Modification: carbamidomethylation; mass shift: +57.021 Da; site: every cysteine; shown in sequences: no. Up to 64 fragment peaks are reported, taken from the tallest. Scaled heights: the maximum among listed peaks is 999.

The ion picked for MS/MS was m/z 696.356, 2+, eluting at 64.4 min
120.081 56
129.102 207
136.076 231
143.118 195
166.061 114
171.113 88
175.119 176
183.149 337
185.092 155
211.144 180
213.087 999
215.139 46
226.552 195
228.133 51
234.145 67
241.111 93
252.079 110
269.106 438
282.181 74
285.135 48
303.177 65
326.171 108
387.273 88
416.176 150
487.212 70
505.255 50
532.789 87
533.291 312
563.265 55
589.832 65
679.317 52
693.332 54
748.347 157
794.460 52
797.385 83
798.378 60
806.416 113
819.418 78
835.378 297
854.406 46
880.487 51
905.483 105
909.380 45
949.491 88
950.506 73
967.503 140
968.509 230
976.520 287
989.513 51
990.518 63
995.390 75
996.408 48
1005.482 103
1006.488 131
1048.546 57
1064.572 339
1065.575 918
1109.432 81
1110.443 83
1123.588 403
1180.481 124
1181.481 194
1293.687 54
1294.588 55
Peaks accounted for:
y1: 175.119
y2: 303.177
y5: 693.332
y6: 806.416
y7: 905.483
y8: 976.520
y9: 1123.588
b2: 269.106
b3: 416.176
b4: 487.212
a2: 241.111
imm F: 120.081
Candidate: MHFAVINFEQR
Reliability: 90%
Modifications: none; Chemical formula: C63H94N18O16S; Share of listed intensity explained: 21%; Backbone bonds with an ion: 7 of 10; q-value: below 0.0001; Protein: (E)-4-hydroxy-3-methyl-but-2-enyl pyrophosphate reductase (Ferpe_1885, H9UEJ1); Protein's organism: Fervidobacterium pennivorans; Measured neutral mass: 1390.697 Da; Residues the ladder does not order: M1-H2, N7-E9

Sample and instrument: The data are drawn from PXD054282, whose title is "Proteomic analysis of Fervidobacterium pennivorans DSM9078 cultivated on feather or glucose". The analysed material came from Fervidobacterium pennivorans DSM 9078. Conditions of this sample: strain: DSM 9078; genome: CP003260. Proteins were subjected to digestion with trypsin. The peptides were measured on Orbitrap Exploris 480.